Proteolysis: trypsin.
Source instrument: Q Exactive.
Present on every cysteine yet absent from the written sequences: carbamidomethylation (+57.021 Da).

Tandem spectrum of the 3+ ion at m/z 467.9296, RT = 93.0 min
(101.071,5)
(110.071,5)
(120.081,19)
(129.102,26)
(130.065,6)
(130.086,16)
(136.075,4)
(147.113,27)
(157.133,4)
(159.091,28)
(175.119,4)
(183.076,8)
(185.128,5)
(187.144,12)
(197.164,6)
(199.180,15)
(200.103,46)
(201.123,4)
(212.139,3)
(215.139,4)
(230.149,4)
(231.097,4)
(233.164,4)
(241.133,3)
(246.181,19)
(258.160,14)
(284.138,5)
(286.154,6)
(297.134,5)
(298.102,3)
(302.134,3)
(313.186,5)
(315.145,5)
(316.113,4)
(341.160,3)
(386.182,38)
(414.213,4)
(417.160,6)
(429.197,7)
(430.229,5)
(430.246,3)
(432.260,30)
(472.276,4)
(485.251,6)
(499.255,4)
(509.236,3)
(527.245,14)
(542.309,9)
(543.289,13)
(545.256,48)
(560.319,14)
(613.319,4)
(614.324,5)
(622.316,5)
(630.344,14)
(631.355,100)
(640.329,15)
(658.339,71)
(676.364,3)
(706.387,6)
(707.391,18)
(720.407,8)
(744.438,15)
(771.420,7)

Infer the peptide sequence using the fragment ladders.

The neutral mass is 1400.767 Da for the 3+ precursor at m/z 467.9296.

y series, read from the C-terminus, beginning at water plus a proton (19.018):
y1 147.113: +128.095 = K
y2 246.181: +99.068 = V
y3 432.260: +186.079 = W
y4 560.319: +128.059 = Q
y5 631.355: +71.036 = A
y6 744.438: +113.083 = L/I
The last y ion falls 657.34 short of MH+, which corresponds to a gap, not read here

b ladder, starting at 1.007 for a proton, read from the N-terminus:
b2 230.149: +229.142 = a gap that may be K + T (this step gives no order)
b4 430.229: +200.080 = a gap that may be A + E (this step gives no order)
b5 545.256: +115.027 = D
b6 658.339: +113.083 = L/I
b7 771.420: +113.081 = L/I

These singly charged ions give only part of the sequence: [229.142][200.080]DLLAQWVK. Mass does not tell L from I, so L stands for either.

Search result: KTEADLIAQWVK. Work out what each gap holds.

KT weighs 229.143, for the gap of 229.142.
EA weighs 200.080, for the gap of 200.080.
Total: 1400.766 Da calculated, 1400.767 Da from the precursor.

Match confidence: 99%
Ions assigned:
| m/z | ion |
|---|---|
| 101.071 | immonium Q |
| 129.102 | y1-H2O |
| 130.086 | y1-NH3 |
| 147.113 | y1 |
| 157.133 | int(IA-CO) |
| 159.091 | immonium W |
| 185.128 | int(IA) |
| 200.103 | int(AQ) |
| 212.139 | b2-H2O |
| 230.149 | b2 |
| 231.097 | int(TE) |
| 246.181 | y2 |
| 258.160 | int(WV-CO) |
| 286.154 | int(WV) |
| 298.102 | int(EAD-H2O) |
| 302.134 | int(TEA) |
| 313.186 | int(IAQ) |
| 315.145 | int(QW) |
| 316.113 | int(EAD) |
| 386.182 | int(AQW) |
| 414.213 | int(QWV) |
| 417.160 | int(TEAD) |
| 429.197 | int(EADL) |
| 430.229 | b4 |
| 432.260 | y3 |
| 485.251 | int(AQWV) |
| 527.245 | b5-H2O |
| 542.309 | y4-H2O |
| 543.289 | y4-NH3 |
| 545.256 | b5 |
| 560.319 | y4 |
| 614.324 | y5-NH3 |
| 630.344 | a6 |
| 631.355 | y5 |
| 640.329 | b6-H2O |
| 658.339 | b6 |
| 744.438 | y6 |
| 771.420 | b7 |